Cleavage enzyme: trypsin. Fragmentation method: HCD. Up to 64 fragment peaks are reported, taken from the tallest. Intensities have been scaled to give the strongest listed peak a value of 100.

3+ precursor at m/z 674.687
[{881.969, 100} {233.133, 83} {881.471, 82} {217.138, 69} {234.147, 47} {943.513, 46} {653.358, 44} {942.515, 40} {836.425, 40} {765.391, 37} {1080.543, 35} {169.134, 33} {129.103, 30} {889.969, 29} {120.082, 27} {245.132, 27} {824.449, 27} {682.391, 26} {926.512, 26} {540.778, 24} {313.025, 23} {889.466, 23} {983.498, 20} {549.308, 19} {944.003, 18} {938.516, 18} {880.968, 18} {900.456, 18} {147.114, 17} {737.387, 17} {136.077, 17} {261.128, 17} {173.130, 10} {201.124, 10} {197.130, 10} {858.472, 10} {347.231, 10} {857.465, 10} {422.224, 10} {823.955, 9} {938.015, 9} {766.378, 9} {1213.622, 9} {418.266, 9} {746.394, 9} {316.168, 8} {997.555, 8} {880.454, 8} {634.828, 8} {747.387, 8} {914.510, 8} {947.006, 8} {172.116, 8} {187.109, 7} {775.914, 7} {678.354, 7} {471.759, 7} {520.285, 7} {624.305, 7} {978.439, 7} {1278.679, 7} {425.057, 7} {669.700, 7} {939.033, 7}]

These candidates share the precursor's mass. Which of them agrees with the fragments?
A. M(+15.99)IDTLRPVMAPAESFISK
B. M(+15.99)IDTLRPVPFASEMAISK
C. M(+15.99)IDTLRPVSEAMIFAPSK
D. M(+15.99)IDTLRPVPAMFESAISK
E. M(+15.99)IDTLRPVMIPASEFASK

B: M(+15.99)IDTLRPVPFASEMAISK.

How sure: very strong, 99%
Identified fragments: 120.08 imm. F; 129.10 y1-H2O; 147.11 y1; 197.13 b2-CH4SO; 201.12 y4-NH3^2; 233.13 a2; 234.15 y2; 245.13 internal PF; 261.13 b2; 316.17 internal PFA; 347.23 y3; 418.27 y4; 422.22 b7^2; 471.76 b8^2; 520.29 b9^2; 540.78 y10^2; 549.31 y5; 653.36 precursor-CH4SO^3; 678.35 y6; 682.39 b6-CH4SO; 737.39 b13^2; 746.39 b6; 747.39 y7-H2O; 765.39 y7; 823.96 y15^2; 836.43 y8; 881.47 y16^2; 881.97 y16^2 M+1; 938.02 y17^2; 938.52 y17^2 M+1; 942.52 b8; 943.51 b8 M+1; 983.50 y9; 1080.54 y10